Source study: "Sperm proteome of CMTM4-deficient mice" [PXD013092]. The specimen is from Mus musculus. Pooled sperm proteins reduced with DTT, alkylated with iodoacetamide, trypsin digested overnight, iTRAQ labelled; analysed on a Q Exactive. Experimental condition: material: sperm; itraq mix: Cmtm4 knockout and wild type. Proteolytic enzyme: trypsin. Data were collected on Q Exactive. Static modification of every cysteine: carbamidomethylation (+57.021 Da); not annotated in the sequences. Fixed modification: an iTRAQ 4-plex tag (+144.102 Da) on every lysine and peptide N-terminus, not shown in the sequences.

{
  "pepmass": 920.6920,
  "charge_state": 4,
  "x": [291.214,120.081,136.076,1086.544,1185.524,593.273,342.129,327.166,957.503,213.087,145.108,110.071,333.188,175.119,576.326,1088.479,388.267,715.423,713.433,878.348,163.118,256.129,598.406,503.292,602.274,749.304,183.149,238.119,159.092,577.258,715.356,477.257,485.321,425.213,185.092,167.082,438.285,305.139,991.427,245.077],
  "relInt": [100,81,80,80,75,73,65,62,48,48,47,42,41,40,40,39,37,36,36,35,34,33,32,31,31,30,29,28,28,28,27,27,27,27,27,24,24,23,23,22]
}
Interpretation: LGLGIDEDEVTAEEPSAAVPDEIPPLEGDEDASR
Probability: 90%
PTMs: only the fixed ones; Elemental formula: C153[13C]3H247N38[15N]O63; Matched intensity: 46%; Bonds covered: 13 of 33; Species: Mus musculus; Neutral mass: 3678.739 Da; Residues the ladder does not order: L1-G4, E7-D8, V10-I23, G28-D29, E30-D31, A32-S33
Annotated peaks: 145.11 is cleaved tag, 175.12 is y1+, 238.12 is internal PSA-H2O, 256.13 is internal PSA, 327.17 is internal PSAA, 333.19 is y3+, 342.13 is internal PDE, 485.32 is b4+, 577.26 is y5+, 593.27 is y11++, 598.41 is b5+, 713.43 is b6+, 749.30 is y7+, 878.35 is y8+, 957.50 is b8+, 991.43 is y9+, 1086.54 is b9+, 1088.48 is y10+